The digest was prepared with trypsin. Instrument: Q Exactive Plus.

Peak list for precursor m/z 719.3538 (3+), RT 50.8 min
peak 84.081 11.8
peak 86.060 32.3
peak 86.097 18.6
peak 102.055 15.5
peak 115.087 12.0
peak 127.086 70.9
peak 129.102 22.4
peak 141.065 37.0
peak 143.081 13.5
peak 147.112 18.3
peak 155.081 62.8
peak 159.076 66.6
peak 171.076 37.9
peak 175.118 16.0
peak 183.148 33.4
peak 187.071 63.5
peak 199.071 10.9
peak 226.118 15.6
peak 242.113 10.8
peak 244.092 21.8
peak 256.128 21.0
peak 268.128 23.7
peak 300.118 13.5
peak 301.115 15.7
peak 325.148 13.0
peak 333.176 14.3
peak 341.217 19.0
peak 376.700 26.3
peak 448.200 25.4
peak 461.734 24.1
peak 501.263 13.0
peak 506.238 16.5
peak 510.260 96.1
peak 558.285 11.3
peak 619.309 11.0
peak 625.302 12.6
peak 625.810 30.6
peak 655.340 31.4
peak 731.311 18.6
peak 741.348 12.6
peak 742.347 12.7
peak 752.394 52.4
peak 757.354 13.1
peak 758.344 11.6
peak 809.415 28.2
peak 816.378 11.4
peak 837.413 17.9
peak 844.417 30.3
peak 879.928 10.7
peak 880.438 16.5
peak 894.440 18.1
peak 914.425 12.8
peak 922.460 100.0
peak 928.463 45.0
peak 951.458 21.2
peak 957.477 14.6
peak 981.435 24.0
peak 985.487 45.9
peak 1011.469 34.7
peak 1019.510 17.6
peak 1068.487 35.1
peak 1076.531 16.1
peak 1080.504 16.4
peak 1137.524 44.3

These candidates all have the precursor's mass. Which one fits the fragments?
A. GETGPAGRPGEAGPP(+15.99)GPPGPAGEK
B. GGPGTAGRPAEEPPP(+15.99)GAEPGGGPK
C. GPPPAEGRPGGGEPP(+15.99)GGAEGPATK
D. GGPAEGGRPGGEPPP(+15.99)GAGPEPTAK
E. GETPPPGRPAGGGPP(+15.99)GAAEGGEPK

A fits best.

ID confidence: good, 90%
Labelled peaks: 84.081 [imm. K-NH3], 102.055 [imm. E], 127.086 [internal GP-CO], 129.102 [y_1-H2O], 143.081 [internal P(+15.99)G-CO], 147.112 [y_1], 155.081 [internal GP], 159.076 [a_2], 171.076 [internal P(+15.99)G], 187.071 [b_2], 226.118 [internal GPA], 256.128 [internal TGP], 268.128 [internal GPP(+15.99)], 325.148 [internal GPP(+15.99)G], 333.176 [y_3], 376.700 [y_8(2+)], 461.734 [y_10(2+)], 501.263 [y_5], 510.260 [y_11(2+)], 558.285 [y_6], 655.340 [y_7], 742.347 [b_17-H2O(2+)], 752.394 [y_8], 809.415 [y_9], 922.460 [y_10], 985.487 [y_22(2+)], 1019.510 [y_11], 1076.531 [y_12], 1080.504 [b_12], 1137.524 [b_13]